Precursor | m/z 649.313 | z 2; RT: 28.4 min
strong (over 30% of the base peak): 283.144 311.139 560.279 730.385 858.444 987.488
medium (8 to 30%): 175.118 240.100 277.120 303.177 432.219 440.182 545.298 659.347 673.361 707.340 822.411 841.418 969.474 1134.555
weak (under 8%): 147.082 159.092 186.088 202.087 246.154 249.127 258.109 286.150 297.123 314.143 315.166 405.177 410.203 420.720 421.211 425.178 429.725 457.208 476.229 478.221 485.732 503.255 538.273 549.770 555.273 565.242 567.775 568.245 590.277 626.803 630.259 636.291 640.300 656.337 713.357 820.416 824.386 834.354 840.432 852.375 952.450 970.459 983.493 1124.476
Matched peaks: y1 = 175.118; internal-QG = 186.088; internal-EQ-H2O = 240.100; internal-EQ = 258.109; internal-FE = 277.120; a2 = 283.144; y2-NH3 = 286.150; y2 = 303.177; b2 = 311.139; internal-QGQ = 314.143; internal-FEQ = 405.177; y7-H2O^2+ = 420.720; y7-NH3^2+ = 421.211; y7^2+ = 429.725; y3 = 432.219; b3 = 440.182; y8-NH3^2+ = 485.732; y4 = 545.298; y9^2+ = 567.775; b4 = 568.245; parent-H2O^2+ = 640.300; y5-NH3 = 656.337; y5 = 673.361; y6-NH3 = 713.357; y6 = 730.385; y7-H2O = 840.432; y7-NH3 = 841.418; y7 = 858.444; y8-H2O = 969.474; y8-NH3 = 970.459; y8 = 987.488; y9 = 1134.555
Proposed peptides: {"YFEQGQLEQR": "secure, 99%"}
Mods: none; Molecular formula: C57H84N16O19; Monoisotopic mass: 1296.6099 Da; Backbone bonds with an ion: 9 of 9; Source protein: protein-serine/threonine phosphatase (TGME49_232340, S8F5Y7); Protein positions: 176-185; Species: Toxoplasma gondii; Precursor neutral mass: 1296.611 Da

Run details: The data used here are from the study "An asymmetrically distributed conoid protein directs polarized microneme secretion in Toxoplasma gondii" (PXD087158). The analysed material came from Toxoplasma gondii ME49. Recorded for this sample: extract: streptavidin enrichment of biotinylated proteins, in-gel tryptic digest. Proteolytic enzyme: trypsin.